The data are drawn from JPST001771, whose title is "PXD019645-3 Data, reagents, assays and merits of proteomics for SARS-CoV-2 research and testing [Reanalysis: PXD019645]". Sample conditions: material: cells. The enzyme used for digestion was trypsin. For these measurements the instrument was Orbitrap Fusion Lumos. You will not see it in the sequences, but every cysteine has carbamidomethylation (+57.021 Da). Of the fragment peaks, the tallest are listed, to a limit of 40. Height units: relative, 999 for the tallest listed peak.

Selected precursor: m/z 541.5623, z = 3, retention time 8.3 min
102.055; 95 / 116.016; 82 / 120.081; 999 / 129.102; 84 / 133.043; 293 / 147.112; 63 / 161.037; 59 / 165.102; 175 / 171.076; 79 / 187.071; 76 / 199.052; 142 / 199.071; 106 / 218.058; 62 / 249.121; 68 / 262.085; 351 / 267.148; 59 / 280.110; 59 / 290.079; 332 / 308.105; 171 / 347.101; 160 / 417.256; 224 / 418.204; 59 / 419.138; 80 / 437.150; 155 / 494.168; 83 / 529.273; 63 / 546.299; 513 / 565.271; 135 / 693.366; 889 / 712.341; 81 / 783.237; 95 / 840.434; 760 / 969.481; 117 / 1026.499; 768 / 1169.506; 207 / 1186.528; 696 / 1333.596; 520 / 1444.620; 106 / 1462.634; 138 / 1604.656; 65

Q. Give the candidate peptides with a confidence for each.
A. CEFCGEFFENRK (confident)

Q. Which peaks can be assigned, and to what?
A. 102.06 is immonium E, 120.08 is immonium F, 129.10 is y1-H2O, 133.04 is a1, 147.11 is y1, 187.07 is int. GE, 218.06 is int. CG, 262.09 is a2, 280.11 is int. FC-CO, 290.08 is b2, 308.11 is int. FC, 347.10 is int. CGE, 417.26 is y3, 419.14 is b3-H2O, 437.15 is b3, 494.17 is int. EFCG, 529.27 is y4-NH3, 546.30 is y4, 693.37 is y5, 783.24 is b6, 840.43 is y6, 969.48 is y7, 1026.50 is y8, 1169.51 is y9-NH3, 1186.53 is y9, 1333.60 is y10, 1444.62 is y11-H2O, 1462.63 is y11

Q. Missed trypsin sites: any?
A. Total missed: 1 (after R11).

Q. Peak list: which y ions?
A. y1, y3, y4, y5, y6, y7, y8, y9, y10 and y11.

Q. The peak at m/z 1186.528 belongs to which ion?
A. What appears at m/z 1186.528 is y9, namely the last 9 residues (CGEFFENRK), charge 1+.

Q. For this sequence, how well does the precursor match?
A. Since the calculated m/z is 541.5624, the error works out to -0.2 ppm.